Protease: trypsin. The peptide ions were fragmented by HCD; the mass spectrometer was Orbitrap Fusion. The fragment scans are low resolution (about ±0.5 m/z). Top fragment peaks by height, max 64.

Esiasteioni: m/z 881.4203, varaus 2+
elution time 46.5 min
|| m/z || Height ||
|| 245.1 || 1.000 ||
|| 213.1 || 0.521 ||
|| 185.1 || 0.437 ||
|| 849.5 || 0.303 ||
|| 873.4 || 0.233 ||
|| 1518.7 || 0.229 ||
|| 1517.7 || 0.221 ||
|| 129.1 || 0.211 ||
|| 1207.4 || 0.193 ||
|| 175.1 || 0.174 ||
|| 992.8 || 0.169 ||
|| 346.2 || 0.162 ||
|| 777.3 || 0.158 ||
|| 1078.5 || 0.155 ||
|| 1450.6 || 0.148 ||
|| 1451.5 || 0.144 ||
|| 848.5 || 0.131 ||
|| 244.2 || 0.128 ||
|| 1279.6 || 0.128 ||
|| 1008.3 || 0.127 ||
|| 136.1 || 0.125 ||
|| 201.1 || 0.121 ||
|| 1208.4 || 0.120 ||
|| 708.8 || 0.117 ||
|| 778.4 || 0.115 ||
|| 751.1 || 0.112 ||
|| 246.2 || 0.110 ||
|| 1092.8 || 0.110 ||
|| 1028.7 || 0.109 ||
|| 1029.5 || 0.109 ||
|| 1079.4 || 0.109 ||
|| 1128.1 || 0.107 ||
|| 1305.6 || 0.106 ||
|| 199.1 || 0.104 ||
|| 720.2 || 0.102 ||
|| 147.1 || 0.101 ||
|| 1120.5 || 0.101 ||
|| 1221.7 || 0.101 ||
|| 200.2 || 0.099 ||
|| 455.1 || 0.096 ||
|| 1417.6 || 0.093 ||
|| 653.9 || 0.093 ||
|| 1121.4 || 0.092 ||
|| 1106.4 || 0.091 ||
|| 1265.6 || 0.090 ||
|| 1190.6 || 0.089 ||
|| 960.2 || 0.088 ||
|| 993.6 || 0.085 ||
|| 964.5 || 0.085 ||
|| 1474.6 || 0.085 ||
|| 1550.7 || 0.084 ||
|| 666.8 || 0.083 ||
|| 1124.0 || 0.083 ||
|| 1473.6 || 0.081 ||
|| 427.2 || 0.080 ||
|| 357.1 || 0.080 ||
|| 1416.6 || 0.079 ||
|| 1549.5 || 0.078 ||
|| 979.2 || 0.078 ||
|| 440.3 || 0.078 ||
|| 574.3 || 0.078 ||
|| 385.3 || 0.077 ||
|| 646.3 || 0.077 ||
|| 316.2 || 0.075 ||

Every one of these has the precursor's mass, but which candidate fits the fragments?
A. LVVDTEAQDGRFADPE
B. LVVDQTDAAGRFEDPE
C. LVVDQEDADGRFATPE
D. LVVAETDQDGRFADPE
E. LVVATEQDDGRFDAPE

LVVDQEDADGRFATPE, option C. b and y ions matched in the spectrum: 8 for A, 9 for B, 13 for C, 7 for D and 8 for E.

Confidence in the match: 0.98
Fragment matches: 245.1 = y(2), 346.2 = y(3), 720.2 = y(6), 777.3 = y(7), 1078.5 = y(10), 1207.4 = y(11), 1450.6 = y(13), 1549.5 = y(14), 213.1 = b(2), 427.2 = b(4), 1416.6 = b(13), 708.8 = b(13)^2, 1517.7 = b(14), 185.1 = a(2), 1079.4 = y(10) isotope, 1208.4 = y(11) isotope, 1451.5 = y(13) isotope, 1518.7 = b(14) isotope, 1550.7 = y(14) isotope